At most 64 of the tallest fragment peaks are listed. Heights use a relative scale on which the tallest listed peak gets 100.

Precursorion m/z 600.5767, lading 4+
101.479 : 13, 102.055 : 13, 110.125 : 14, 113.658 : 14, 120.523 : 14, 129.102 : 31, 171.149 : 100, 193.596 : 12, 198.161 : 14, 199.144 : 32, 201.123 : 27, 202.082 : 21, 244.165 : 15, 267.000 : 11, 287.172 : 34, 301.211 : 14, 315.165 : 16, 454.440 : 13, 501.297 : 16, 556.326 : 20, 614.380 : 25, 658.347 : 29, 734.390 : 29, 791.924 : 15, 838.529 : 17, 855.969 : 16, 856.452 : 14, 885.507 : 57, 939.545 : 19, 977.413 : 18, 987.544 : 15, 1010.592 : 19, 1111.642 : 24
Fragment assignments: 102.055: imm. E, 129.102: y(1)-H2O, 171.149: a(2), 199.144: b(2), 556.326: y(10)^2, 658.347: y(18)^3, 734.390: y(20)^3, 791.924: y(15)^2, 855.969: y(16)^2, 1010.592: y(9), 1111.642: y(10)
Matches: {"VVDIDFKDGEGITATAIHIEKK": "good"}
Elemental formula: C107H175N27O35
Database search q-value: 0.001
Neutral mass: 2398.278 Da

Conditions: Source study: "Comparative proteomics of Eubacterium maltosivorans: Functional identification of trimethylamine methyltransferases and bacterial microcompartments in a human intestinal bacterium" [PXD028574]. The sample derives from Eubacterium maltosivorans. Conditions of this sample: material: cells; medium: basal medium with 2.5 g/L peptone and 2.5 g/L yeast extract; treatment: betaine; dose: 20 mM; time: late exponential phase. The protein sample was treated with trypsin for digestion. The spectra come from Orbitrap Exploris 480, and fragmentation was by HCD.